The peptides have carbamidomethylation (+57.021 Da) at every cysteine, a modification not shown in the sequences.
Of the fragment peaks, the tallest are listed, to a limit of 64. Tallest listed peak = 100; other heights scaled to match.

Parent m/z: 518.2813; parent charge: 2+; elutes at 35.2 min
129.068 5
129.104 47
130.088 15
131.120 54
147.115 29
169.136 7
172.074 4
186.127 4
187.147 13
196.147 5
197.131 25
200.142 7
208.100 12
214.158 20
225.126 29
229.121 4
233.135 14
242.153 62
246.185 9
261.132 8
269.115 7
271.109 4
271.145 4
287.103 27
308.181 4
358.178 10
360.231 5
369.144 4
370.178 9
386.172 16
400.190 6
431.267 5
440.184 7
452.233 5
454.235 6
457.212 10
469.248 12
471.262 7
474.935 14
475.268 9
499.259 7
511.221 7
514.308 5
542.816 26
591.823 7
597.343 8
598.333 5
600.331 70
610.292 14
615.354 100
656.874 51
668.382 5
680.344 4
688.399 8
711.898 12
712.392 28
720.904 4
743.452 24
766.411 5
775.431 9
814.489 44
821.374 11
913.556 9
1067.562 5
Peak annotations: 130.088 (y1-NH3) | 147.115 (y1) | 233.135 (a2) | 261.132 (b2) | 688.399 (y6) | 775.431 (y7)
Top hit: M[Oxidation]LSPTETLK [fairly confident, 90%]
PTMs: oxidation on M1 | Precursor error: +15.7 ppm | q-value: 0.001 | Precursor neutral mass: 1034.548 Da

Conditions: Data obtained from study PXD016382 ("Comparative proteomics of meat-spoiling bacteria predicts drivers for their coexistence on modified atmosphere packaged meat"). Recorded for this sample: material: bacterial cells; medium: meat simulation medium; time: exponential growth phase. The proteins underwent trypsin digestion. Mass spectrometer Q Exactive HF-X, fragmentation HCD.